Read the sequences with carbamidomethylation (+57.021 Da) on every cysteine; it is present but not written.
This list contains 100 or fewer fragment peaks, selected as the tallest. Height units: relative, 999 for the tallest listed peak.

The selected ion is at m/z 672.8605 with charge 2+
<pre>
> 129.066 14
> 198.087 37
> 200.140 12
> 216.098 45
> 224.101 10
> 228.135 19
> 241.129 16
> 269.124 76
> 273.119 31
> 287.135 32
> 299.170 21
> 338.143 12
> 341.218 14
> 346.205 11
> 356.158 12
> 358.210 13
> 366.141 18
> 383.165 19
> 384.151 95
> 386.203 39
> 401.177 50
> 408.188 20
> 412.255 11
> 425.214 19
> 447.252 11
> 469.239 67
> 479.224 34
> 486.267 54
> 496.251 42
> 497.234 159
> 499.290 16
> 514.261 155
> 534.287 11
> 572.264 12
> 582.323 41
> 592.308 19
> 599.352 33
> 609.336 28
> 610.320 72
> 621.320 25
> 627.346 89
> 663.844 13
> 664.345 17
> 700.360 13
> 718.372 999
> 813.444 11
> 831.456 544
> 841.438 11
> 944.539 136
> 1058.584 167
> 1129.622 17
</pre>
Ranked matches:
1. GASANIIPSSTGAAK - very strong, 99%
Modifications: none | Chemical formula: C56H97N17O21 | Calculated mass: 1343.7045 Da | Error: +1.5 ppm | Share of listed intensity explained: 90% | Cleavages seen: 10 of 14 | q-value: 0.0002 | Precursor neutral mass: 1343.706 Da | Order not fixed by the main ion series: G1-A2, G12-K15
Identified fragments: y4 = 346.205; y5 = 447.252; y6 = 534.287; y7 = 621.320; y8 = 718.372; y9 = 831.456; y10 = 944.539; y11 = 1058.584; y12 = 1129.622; b2 = 129.066; b3 = 216.098; b4 = 287.135; b5 = 401.177; b6 = 514.261; b7 = 627.346; y2-H2O = 200.140; y8-H2O = 700.360; y9-H2O = 813.444; b3-H2O = 198.087; b4-H2O = 269.124; b5-H2O = 383.165; b5-NH3 = 384.151; b6-H2O = 496.251; b6-NH3 = 497.234; b7-H2O = 609.336; b7-NH3 = 610.320; a6 = 486.267; a7 = 599.352; precursor-NH3 2+ = 664.345; int NI = 228.135; int SAN = 273.119; int ANI = 299.170; int NII = 341.218; int SANI = 386.203; int ANII = 412.255

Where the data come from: Origin (species): Schizosaccharomyces pombe. Sample details: strain: h- cwf28-TAP::KanMX4; genotype: Cwf28 C-terminally TAP-tagged; material: tandem affinity purification eluate from cells; treatment: bait: Cwf28-TAP; medium: YE + 5S, 32 °C; extract: tandem affinity purification, tryptic digest. The sample was digested using trypsin. The instrument in this experiment was LTQ Orbitrap Elite; ions were fragmented by HCD.